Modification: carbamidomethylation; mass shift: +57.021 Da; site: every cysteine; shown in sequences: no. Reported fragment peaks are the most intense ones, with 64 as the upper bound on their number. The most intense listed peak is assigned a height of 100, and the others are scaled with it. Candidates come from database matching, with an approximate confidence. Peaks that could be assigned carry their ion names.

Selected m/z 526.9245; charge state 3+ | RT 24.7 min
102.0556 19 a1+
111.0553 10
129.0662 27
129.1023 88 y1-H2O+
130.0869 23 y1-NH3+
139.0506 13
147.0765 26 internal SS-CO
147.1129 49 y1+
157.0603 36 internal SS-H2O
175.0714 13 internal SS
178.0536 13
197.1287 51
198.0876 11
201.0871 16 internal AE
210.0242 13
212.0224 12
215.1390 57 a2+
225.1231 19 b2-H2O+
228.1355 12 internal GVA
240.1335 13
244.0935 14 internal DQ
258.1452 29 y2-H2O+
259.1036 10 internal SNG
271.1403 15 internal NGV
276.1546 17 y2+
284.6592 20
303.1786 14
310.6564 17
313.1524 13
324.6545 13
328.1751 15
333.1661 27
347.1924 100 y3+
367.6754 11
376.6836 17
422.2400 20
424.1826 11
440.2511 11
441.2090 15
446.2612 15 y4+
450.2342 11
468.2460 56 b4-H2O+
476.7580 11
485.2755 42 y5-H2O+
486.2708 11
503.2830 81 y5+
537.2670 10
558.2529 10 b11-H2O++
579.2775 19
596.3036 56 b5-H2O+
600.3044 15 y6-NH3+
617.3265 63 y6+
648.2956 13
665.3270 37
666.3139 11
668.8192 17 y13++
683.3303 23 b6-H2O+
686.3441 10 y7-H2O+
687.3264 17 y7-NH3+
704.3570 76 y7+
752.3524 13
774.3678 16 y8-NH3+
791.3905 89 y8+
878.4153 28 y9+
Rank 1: EIKDQSSSSNGVAEK [99%]
Chemical formula: C63H107N19O28
Theoretical neutral mass: 1577.7533 Da
Precursor error: -1.0 ppm
Explained intensity: 70%
Bonds covered: 10 of 14

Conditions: For digestion, trypsin was used. Which instrument and fragmentation? Q Exactive and HCD.